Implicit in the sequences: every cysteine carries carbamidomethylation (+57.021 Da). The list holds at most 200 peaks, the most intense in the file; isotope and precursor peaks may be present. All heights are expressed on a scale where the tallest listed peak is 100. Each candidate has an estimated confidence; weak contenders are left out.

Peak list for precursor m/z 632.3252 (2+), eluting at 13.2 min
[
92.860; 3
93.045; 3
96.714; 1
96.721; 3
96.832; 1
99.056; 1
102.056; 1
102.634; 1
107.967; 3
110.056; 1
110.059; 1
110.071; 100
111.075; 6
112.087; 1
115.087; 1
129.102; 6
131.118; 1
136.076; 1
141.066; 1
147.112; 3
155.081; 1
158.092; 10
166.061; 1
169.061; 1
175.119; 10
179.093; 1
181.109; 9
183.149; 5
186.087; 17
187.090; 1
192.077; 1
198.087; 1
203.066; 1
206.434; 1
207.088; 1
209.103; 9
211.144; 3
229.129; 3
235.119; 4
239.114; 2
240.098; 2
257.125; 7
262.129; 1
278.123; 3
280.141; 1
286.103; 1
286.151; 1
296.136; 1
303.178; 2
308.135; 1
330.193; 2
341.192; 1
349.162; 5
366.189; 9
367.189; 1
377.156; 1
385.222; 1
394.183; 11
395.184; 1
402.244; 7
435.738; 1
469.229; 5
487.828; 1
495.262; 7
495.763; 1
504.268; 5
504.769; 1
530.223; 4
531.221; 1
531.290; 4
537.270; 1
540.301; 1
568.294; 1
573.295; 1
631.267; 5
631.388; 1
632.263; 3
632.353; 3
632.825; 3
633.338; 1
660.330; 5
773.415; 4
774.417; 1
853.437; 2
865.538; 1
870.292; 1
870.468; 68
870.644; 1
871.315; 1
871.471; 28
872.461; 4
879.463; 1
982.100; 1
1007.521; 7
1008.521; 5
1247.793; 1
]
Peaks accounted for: 175.119 (y1 +R), 303.178 (y3 +GA), 402.244 (y4 +V), 531.290 (y5 +E), 660.330 (y6 +E), 773.415 (y7 +I), 870.468 (y8 +P), 435.738 (y8++), 1007.521 (y9 +H), 504.268 (y9++), 186.087 (b2 +NA), 257.125 (b3 +A), 394.183 (b4 +H), 286.151 (y3-NH3), 385.222 (y4-NH3), 853.437 (y8-NH3), 495.262 (y9-H2O++), 169.061 (b2-NH3), 239.114 (b3-H2O), 240.098 (b3-NH3), 377.156 (b4-NH3), 158.092 (a2), 229.129 (a3), 366.189 (a4), 181.109 (internal-AH-CO), 183.149 (internal-PI-CO), 209.103 (internal-AH), 211.144 (internal-PI), 235.119 (internal-HP), 280.141 (internal-AAH), 469.229 (internal-PIEE), 568.294 (internal-PIEEV), 102.056 (imm E), 110.071 (imm H), 112.087 (imm R-NH3), 111.075 (imm H M+1), 187.090 (b2 M+1), 367.189 (a4 M+1), 395.184 (b4 M+1), 495.763 (y9-H2O++ M+1), 504.769 (y9++ M+1), 774.417 (y7 M+1), 871.471 (y8 M+1), 1008.521 (y9 M+1)
Possible identities:
#1 NAAHPIEEVGAR	0.99
Cleavages seen: 9 of 11; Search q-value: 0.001

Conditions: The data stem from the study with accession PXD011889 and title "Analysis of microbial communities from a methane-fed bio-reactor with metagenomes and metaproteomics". Conditions of this sample: organism: bioreactor microbial community (Methylocystis, Pseudoxanthomonas, Meiothermus); treatment: methane with selenate as electron acceptor. The proteins had been digested by trypsin. Recorded with HCD fragmentation (instrument: Q Exactive Plus).